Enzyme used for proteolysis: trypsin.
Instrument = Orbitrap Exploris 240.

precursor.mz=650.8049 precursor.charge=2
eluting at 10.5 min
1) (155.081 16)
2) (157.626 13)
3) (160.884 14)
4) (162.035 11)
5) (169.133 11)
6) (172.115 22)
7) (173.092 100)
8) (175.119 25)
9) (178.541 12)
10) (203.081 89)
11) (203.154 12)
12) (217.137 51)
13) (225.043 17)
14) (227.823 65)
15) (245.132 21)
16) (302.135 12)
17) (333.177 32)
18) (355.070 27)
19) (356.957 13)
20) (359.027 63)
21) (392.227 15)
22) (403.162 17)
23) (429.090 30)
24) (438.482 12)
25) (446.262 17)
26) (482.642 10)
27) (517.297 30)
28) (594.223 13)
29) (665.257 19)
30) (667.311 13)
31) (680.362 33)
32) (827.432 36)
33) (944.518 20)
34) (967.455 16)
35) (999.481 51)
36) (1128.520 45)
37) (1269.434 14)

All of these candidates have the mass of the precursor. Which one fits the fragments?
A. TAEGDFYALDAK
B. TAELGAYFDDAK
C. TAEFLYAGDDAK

Option A, TAEGDFYALDAK. Matched fragment ions of the b and y series: 9 for A, 5 for B and 5 for C.

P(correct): 99%
Explained peaks: y3 333.18; y4 446.26; y5 517.30; y6 680.36; y7 827.43; y9 999.48; y10 1128.52; b2 173.09; b3 302.14; b2-H2O 155.08